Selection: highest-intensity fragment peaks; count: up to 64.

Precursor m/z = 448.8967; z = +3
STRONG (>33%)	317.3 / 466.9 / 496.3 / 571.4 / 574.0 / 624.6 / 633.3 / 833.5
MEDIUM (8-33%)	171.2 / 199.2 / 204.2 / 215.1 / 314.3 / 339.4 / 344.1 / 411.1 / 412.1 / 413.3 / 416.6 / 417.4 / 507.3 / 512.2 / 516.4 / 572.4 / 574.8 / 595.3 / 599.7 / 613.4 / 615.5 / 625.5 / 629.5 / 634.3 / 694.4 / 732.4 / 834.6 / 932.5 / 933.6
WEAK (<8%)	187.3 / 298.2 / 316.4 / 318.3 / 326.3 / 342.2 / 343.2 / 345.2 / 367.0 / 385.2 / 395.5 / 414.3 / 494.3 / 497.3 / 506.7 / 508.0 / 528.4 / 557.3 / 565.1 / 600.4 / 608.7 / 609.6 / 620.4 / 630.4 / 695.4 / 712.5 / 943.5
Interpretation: PTDVVTVHYEGK (confidence 99%)
Modifications: none
Chemical formula: C60H93N15O20
Monoisotopic mass: 1343.6721 Da
Error: -2.9 ppm
Share of listed intensity explained: 72%
Bond coverage: 10 of 11
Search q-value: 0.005
Species: Pseudomonas putida
Stretches of unproven order: Y9-E10
Peak annotations:
574.0 → y10++
624.6 → y11++
571.4 → b10++
633.3 → y5+
496.3 → y4+
466.9 → y8++
833.5 → y7+
317.3 → y5++
516.4 → y9++
413.3 → b4+
512.2 → b5+
204.2 → y2+
615.5 → y11-H2O++ or y5-H2O+
314.3 → b3+
417.4 → y7++
834.6 → y7+ M+1
634.3 → y5+ M+1
732.4 → y6+
171.2 → a2+
694.4 → b7-H2O+
199.2 → b2+
932.5 → y8+
613.4 → b6+
599.7 → b11++
414.3 → b4+ M+1
494.3 → b5-H2O+
497.3 → y4+ M+1
298.2 → b6-H2O++
367.0 → y6++
712.5 → b7+
385.2 → a4+
695.4 → b7-H2O+ M+1

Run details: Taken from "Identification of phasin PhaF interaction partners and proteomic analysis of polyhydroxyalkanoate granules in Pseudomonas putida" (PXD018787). Species sampled: Pseudomonas putida KT2440. Sample conditions: strain: KT2440; material: PHA granules; medium: M63 nitrogen-limited minimal medium with 15 mM sodium octanoate; time: 24 hours; extract: sucrose gradient granule isolation. Digestion enzyme: trypsin. The mass spectrometer used was LTQ Orbitrap Velos, with CID as the fragmentation method. Fragment masses are of low resolution, good to about 0.5 m/z.